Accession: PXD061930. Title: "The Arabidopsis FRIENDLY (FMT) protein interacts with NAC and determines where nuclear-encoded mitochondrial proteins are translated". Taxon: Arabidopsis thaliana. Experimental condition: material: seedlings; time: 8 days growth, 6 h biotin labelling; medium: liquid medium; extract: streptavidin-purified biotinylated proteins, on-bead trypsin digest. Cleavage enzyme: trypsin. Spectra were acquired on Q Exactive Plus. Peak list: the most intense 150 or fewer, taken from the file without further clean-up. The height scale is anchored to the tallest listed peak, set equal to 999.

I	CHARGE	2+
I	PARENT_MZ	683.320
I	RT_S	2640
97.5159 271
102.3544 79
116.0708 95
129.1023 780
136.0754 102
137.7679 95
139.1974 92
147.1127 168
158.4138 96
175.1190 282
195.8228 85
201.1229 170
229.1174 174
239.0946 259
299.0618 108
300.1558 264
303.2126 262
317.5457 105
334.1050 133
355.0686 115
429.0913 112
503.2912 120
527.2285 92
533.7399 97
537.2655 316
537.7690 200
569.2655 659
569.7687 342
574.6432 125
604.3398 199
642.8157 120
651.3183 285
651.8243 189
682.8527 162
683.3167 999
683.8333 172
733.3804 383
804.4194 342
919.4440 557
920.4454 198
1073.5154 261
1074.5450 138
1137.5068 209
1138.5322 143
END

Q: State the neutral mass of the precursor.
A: Evaluating 2 × (m/z − 1.00728) gives 1364.625 Da.

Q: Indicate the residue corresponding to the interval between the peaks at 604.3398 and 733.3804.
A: The gap amounts to 129.0406; the matching residue is glutamate (E) at residue mass 129.0426.

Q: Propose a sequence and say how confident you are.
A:
#1 LDAM(+15.99)DAETAEKR, 0.99

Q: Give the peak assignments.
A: {"683.3167": "parent^2", "569.2655": "y10^2", "919.4440": "y8", "733.3804": "y6", "569.7687": "y10^2+i", "804.4194": "y7", "537.2655": "y10-CH4SO^2", "651.3183": "parent-CH4SO^2", "175.1190": "y1", "300.1558": "b3", "303.2126": "y2", "1073.5154": "y10-CH4SO", "1137.5068": "y10", "537.7690": "y10-CH4SO^2+i", "604.3398": "y5", "920.4454": "y8+i", "651.8243": "parent-CH4SO^2+i", "229.1174": "b2", "201.1229": "a2", "334.1050": "int(DAM(+15.99))", "503.2912": "y4", "533.7399": "y9^2"}

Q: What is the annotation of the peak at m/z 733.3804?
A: m/z 733.3804 is labelled y6, which refers to the last 6 residues (ETAEKR), charge 1+.

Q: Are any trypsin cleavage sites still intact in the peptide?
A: The count is 1, after K11.

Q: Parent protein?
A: ABC transporter F family member 1 (ABCF1, Q9FJH6), residues 180 to 191.

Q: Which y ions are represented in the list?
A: y1, y2, y4, y5, y6, y7, y8, y9 and y10.